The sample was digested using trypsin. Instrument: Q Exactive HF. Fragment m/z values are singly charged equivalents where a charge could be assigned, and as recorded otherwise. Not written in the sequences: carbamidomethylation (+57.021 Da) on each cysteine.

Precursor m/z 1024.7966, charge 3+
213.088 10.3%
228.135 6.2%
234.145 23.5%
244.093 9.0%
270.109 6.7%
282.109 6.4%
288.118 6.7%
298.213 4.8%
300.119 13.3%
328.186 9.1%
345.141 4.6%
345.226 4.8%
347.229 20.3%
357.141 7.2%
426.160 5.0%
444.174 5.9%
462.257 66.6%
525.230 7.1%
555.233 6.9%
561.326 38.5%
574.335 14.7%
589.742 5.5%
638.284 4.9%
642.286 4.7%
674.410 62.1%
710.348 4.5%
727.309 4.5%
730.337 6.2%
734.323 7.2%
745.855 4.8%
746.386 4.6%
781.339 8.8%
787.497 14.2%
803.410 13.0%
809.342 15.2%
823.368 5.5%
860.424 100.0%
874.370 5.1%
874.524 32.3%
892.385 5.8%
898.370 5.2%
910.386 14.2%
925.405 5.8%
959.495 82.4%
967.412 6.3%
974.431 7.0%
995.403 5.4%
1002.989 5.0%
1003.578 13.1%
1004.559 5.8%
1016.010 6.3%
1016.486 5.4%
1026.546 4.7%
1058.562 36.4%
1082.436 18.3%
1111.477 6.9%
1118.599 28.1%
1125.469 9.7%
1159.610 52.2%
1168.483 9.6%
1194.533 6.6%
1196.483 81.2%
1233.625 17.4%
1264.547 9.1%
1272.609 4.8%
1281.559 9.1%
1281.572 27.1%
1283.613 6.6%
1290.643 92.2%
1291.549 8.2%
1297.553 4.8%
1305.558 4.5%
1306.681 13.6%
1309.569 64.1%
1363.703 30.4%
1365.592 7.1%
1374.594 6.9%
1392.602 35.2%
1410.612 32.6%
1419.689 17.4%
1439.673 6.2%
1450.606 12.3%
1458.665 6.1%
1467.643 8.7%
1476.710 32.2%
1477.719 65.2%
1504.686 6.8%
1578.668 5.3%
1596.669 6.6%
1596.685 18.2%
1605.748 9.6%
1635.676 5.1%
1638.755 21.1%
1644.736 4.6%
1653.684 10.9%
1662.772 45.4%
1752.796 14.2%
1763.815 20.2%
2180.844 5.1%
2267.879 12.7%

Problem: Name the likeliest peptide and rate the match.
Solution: SPDGSVEHTGDNLTGEGEGDDESILVDLSK
Est. probability: 99%
Competing matches: none

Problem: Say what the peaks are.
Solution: int. PD (213.088) | int. NL (228.135) | y2 (234.145) | int. GEG (244.093) | int. PDG (270.109) | b3-H2O (282.109) | int. TGE (288.118) | b3 (300.119) | int. LVD (328.186) | int. TGEG (345.141) | y3 (347.229) | b4 (357.141) | b5-H2O (426.160) | b5 (444.174) | y4 (462.257) | b6-H2O (525.230) | y5 (561.326) | b12-H2O++ (589.742) | y6 (674.410) | y13++ (710.348) | y14-NH3++ (730.337) | b15++ (734.323) | y7 (787.497) | b8 (809.342) | y16-NH3++ (823.368) | y8 (874.524) | b9-H2O (892.385) | b9 (910.386) | b10 (967.412) | y9 (1003.578) | b11 (1082.436) | y10 (1118.599) | a12 (1168.483) | b12 (1196.483) | y11 (1233.625) | a13 (1281.572) | y12 (1290.643) | b13-H2O (1291.549) | b26-NH3++ (1297.553) | b13 (1309.569) | b14-H2O (1392.602) | b14 (1410.612) | y13 (1419.689) | b15-NH3 (1450.606) | b15 (1467.643) | y14 (1476.710) | b16-H2O (1578.668) | b16 (1596.685) | y15 (1605.748) | b17-H2O (1635.676) | b17 (1653.684) | y16 (1662.772) | y17 (1763.815) | b22-H2O (2180.844) | b23-H2O (2267.879)

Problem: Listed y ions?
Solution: y2, y3, y4, y5, y6, y7, y8, y9, y10, y11, y12, y13, y14, y15, y16 and y17.

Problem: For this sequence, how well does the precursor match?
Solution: Error in ppm: -0.4 (calculated m/z 1024.7970).

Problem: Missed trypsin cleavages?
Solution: No, none.

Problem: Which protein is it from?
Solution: General stress protein 16U (yceD9, A0ABY3ZC75), residues 67 to 96.